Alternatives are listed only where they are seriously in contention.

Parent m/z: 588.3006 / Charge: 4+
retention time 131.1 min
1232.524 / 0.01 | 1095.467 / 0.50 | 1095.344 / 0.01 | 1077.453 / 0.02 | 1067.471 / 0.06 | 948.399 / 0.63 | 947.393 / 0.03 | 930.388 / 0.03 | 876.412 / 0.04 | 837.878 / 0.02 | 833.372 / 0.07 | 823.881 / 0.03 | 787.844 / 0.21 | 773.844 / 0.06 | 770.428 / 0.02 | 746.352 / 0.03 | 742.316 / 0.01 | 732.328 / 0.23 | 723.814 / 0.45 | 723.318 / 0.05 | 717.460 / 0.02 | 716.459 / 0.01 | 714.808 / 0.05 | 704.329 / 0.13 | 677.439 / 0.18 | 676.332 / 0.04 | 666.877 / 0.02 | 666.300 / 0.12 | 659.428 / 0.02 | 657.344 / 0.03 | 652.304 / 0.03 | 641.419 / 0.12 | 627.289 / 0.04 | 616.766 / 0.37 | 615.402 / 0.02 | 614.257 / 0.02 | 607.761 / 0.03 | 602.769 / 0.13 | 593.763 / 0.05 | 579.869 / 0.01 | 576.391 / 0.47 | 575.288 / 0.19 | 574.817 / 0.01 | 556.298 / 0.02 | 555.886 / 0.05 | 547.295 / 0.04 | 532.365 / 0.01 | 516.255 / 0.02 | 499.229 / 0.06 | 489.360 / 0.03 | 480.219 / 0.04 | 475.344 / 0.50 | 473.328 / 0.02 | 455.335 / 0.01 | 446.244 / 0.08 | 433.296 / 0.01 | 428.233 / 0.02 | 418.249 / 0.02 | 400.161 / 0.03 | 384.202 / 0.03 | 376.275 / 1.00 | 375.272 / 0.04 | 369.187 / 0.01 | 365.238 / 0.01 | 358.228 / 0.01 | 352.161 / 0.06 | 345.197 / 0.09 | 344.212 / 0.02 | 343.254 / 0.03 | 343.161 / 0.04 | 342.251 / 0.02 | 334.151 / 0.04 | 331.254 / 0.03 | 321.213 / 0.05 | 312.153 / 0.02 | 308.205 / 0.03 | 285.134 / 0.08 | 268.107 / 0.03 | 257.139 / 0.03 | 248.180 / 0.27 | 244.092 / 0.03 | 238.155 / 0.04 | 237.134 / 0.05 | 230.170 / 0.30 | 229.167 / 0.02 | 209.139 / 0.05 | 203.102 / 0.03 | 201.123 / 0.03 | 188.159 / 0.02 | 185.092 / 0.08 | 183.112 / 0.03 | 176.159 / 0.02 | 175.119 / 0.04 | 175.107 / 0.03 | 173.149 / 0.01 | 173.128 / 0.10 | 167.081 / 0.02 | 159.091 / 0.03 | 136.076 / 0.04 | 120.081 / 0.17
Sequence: (tmt)-DTEEEDFHVDQVTTVK(tmt)
Match confidence: 0.99
Molecular formula: C96[13C]8H162N22[15N]2O37 | Precursor mass error: -0.4 ppm | Intensity explained: 76% | Backbone bonds with an ion: 15 of 15 | From protein: Alpha-1-antitrypsin (SERPINA1, P01009) | Residues: 226-241 | Observed mass: 2349.173 Da | Order not shown by the fragments: none
Fragment matches: 120.081 Imm-F, 173.128 int(VT-CO), 175.107 int(TT-CO), 183.112 int(VT-H2O), 185.092 int(TT-H2O), 201.123 int(VT), 203.102 int(TT), 209.139 int(HV-CO), 230.170 tag ion, 237.134 int(HV), 244.092 int(DQ), 257.139 int(FH-CO), 285.134 int(FH), 343.161 int(VDQ), 345.197 b1, 352.161 int(HVD), 376.275 y1, 384.202 int(FHV), 400.161 int(DFH), 418.249 a2, 428.233 b2-H2O, 446.244 b2, 475.344 y2, 480.219 int(HVDQ), 499.229 int(DFHV), 547.295 a3, 575.288 b3, 576.391 y3, 607.761 b8-H2O²⁺, 616.766 b8²⁺, 659.428 y4-H2O, 666.300 b9²⁺, 676.332 a4, 677.439 y4, 704.329 b4, 714.808 b10-H2O²⁺, 723.814 b10²⁺, 787.844 b11²⁺, 833.372 b5, 930.388 b6-H2O, 948.399 b6, 1067.471 a7, 1077.453 b7-H2O, 1095.467 b7, 1232.524 b8

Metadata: Organism(s): Homo sapiens. Recorded for this sample: material: lung tissue; clinical group: never-smoker lung adenocarcinoma without EGFR or ALK alteration; extract: tryptic peptides, high-pH reversed-phase fraction, global proteome; fraction: 7. Digestion was done with trypsin. Recorded with HCD fragmentation (instrument: Q Exactive).